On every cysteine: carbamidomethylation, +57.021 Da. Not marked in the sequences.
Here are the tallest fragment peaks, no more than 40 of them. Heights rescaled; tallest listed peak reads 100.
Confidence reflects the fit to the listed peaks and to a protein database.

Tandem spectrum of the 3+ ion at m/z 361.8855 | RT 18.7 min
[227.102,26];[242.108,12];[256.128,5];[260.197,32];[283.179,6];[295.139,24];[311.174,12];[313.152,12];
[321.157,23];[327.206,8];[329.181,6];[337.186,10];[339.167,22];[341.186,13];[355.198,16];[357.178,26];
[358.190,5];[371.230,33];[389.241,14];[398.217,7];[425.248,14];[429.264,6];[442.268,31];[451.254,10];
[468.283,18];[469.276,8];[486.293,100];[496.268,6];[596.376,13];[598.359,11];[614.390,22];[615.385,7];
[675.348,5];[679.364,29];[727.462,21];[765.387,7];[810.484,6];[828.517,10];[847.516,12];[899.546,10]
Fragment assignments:
486.293 y4
371.230 y3-18
260.197 y2
227.102 PE internal
357.178 b4
339.167 b4-18
614.390 y5
727.462 y6
468.283 y4-18
355.198 KPE internal
389.241 y3
596.376 y5-18
598.359 b6
337.186 KPE-18 internal
828.517 y7
469.276 b9^2
329.181 a4
256.128 b3
Sequence: PGTTLKPELK - 99%
PTMs: none; Elemental formula: C49H86N12O15; Mass error: +1.0 ppm; Bonds covered: 7 of 9; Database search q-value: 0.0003; From protein: TonB-linked outer membrane protein, SusC/RagA family (SAMN05444388_10228, A0A1M5IBV6); Residues: 675-684; Protein's organism: Flavobacterium johnsoniae

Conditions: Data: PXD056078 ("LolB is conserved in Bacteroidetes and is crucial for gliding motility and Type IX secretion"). The sample was obtained from Flavobacterium johnsoniae. Enzyme: trypsin. Run on timsTOF Pro.